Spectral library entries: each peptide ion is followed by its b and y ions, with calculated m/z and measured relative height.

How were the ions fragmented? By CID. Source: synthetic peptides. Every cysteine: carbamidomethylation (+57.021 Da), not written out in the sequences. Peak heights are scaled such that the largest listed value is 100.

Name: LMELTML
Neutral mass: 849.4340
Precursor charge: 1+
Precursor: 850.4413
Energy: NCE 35
#MZ	Intensity	annotation
245.132	2	b2+
263.142	1	y2+
364.190	5	y3+
374.174	18	b3+
477.274	6	y4+
487.258	14	b4+
588.306	60	b5+
606.317	12	y5+
719.347	100	b6+
737.357	9	y6+

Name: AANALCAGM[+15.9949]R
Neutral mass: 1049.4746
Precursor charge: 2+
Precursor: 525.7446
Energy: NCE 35
#MZ	Intensity	annotation
175.119	3	y1+
257.124	9	b3+
322.154	4	y2+
328.162	21	b4+
362.167	2	y6++
379.176	26	y3+
397.686	3	y7++
441.246	27	b5+
450.213	27	y4+
454.707	41	y8++
490.226	7	y9++
601.276	10	b6+
610.244	100	y5+
672.313	7	b7+
723.328	57	y6+
729.335	3	b8+
794.365	17	y7+
876.370	4	b9+
908.408	5	y8+

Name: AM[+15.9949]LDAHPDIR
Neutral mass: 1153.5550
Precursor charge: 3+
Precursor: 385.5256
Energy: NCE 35
#MZ	Intensity	annotation
175.119	2	y1+
202.119	17	y3++
219.080	15	b2+
250.645	11	y4++
288.203	39	y2+
319.174	2	y5++
328.147	9	b6++
332.164	4	b3+
354.693	44	y6++
376.673	47	b7++
403.230	2	y3+
412.206	14	y7++
434.187	14	b8++
447.191	10	b4+
468.749	100	y8++
500.283	19	y4+
518.228	1	b5+
542.266	16	y9++
655.287	3	b6+

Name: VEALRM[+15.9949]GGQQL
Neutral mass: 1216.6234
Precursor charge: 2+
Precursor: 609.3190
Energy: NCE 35
#MZ	Intensity	annotation
229.118	11	b2+
260.160	7	y2+
300.155	9	b3+
388.219	2	y3+
413.239	4	b4+
445.241	2	y4+
459.745	1	y8++
479.742	11	b9++
495.263	34	y9++
502.262	6	y5+
543.772	100	b10++
559.785	10	y10++
569.341	18	b5+
649.297	8	y6+
716.376	7	b6+
773.397	8	b7+
805.398	20	y7+
830.419	9	b8+
918.483	8	y8+
958.477	34	b9+
989.520	18	y9+
1086.536	3	b10+